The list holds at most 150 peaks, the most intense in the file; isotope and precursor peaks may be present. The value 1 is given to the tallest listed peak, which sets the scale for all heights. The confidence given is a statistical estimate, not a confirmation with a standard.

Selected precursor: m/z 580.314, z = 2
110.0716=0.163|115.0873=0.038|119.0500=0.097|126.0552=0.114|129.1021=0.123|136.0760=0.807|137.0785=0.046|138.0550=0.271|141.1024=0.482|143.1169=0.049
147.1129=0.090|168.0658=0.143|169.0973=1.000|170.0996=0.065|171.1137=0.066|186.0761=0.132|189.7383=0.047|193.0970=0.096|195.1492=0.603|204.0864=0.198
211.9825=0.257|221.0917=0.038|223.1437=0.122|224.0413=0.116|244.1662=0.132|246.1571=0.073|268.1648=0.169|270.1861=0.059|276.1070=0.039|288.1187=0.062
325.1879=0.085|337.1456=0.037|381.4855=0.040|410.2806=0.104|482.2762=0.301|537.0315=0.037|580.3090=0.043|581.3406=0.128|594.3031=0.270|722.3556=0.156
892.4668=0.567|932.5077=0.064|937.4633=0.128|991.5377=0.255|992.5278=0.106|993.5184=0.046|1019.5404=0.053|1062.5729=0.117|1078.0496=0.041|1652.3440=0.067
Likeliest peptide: PAVGLQGYQAR
Certainty: secure
Molecular formula: C51H82N16O15 | Calculated monoisotopic mass: 1158.6146 Da | Share of listed intensity explained: 52% | Bonds covered: 7 of 10 | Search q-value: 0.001 | Cleavage: one end was not made by the enzyme
Peak identities: imm. Y 136.08; imm. Y M+1 137.08; a2 141.10; int. AV-28 143.12; b2 169.10; b2 M+1 170.10; int. AV 171.11; int. GY-28 193.10; int. GY 221.09; y2 246.16; b3 268.16; b4 325.19; y5 594.30; y6 722.36; y8 892.47; y9 991.54; y10 1062.57

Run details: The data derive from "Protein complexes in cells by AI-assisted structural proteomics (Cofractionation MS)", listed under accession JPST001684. Sample organism: Bacillus subtilis subsp. subtilis str. 168. Sample conditions: strain: 168. The proteins had been digested by trypsin. Data acquired on Q Exactive.